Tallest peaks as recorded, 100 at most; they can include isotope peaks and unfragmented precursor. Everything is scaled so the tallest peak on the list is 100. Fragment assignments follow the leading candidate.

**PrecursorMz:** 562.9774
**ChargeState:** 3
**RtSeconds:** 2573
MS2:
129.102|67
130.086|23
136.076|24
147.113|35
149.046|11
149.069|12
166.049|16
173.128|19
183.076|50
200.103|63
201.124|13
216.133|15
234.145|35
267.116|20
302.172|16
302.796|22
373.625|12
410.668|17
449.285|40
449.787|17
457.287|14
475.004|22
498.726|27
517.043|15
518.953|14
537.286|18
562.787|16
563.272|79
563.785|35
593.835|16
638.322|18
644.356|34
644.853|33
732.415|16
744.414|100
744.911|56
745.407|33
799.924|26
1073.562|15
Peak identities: 129.102 y1-H2O; 130.086 y1-NH3; 147.113 y1; 173.128 int SL-CO; 183.076 b2-NH3; 200.103 b2; 201.124 int SL; 216.133 y2-H2O; 234.145 y2; 302.172 int SLT; 537.286 y9++; 593.835 y10++; 644.356 y11++; 644.853 y11++ M+1; 732.415 y6; 744.414 y13++; 744.911 y13++ M+1; 745.407 y13++ M+2; 799.924 y14-NH3++; 1073.562 y9
Peptide: AQSLTLGHFKEQLSK
Estimated probability: 99%
Formula: C75H123N21O23 | Theoretical neutral mass: 1685.9101 Da | Explained intensity: 61% | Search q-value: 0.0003 | Residues whose order the peaks leave open: A1-Q2, S3-L4, G7-F9, K10-L13

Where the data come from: Organism(s): Mus musculus. The study asks which proteins bind ARAF in NRAS-mutated mouse melanoma cells. Endogenous ARAF was immunoprecipitated from ARAF-only cells (BRAF and CRAF double knockout, 5 replicates) and from control cells with shRNA knockdown of ARAF (4 replicates). The immune complexes were compared by label-free quantitative LC-MS/MS. The sample: strain: NRAS-mutated mouse melanoma cells; material: cultured melanoma cells; medium: HAM F-12 with 10% fetal bovine serum; extract: anti-ARAF immunoprecipitation, on-bead tryptic digest. The protease used was trypsin. Fragment spectra were generated by HCD and measured on Q Exactive HF-X.